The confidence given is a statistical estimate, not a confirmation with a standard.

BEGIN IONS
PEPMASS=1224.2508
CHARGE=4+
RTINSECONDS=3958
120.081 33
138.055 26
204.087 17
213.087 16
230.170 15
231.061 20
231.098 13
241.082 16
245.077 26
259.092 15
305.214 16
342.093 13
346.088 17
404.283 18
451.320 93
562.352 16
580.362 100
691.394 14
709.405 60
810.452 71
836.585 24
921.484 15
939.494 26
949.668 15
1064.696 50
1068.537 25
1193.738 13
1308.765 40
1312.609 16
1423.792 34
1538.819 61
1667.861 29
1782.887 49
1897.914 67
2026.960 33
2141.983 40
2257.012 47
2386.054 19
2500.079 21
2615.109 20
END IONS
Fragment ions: 451.32 (y1 +K[TMTpro]), 580.36 (y2 +E), 709.41 (y3 +E), 810.45 (y4 +T), 939.49 (y5 +E), 1068.54 (y6 +E), 1312.61 (y8 +DE), 404.28 (b1 +[TMTpro]-V), 836.59 (b2 +K[TMTpro]), 949.67 (b3 +L), 1064.70 (b4 +D), 1193.74 (b5 +E), 1308.77 (b6 +D), 1423.79 (b7 +D), 1538.82 (b8 +D), 1667.86 (b9 +E), 1782.89 (b10 +D), 1897.91 (b11 +D), 2026.96 (b12 +E), 2141.98 (b13 +D), 2257.01 (b14 +D), 2386.05 (b15 +E), 562.35 (y2-H2O), 691.39 (y3-H2O), 921.48 (y5-H2O), 213.09 (int. ET-H2O), 231.06 (int. DD), 231.10 (int. ET), 241.08 (int. EE-H2O), 245.08 (int. DE), 259.09 (int. EE), 346.09 (int. DDD), 120.08 (F immonium), 305.21 (intact tag)
Hits:
1. [TMTpro]-VK[TMTpro]LDEDDDEDDEDDEDDEDDDDDDFDEEETEEK[TMTpro]	firm, 99%
PTMs: a TMTpro tag on the N-terminus, a TMTpro tag on K2 and a TMTpro tag on K33; Share of listed intensity explained: 91%; Species: Rattus norvegicus; Neutral mass: 4892.974 Da

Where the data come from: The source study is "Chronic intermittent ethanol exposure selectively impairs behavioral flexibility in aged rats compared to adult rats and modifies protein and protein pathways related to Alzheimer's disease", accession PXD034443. The sample originates from Rattus norvegicus. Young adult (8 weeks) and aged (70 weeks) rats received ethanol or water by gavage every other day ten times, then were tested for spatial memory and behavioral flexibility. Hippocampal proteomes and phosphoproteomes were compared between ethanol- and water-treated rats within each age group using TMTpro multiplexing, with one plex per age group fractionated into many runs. Experimental condition: material: hippocampus; time: aged (70 weeks old at start); tmt mix: ethanol gavage and water gavage rats; fraction: 5. Digest: trypsin. The mass spectrometer was Q Exactive HF.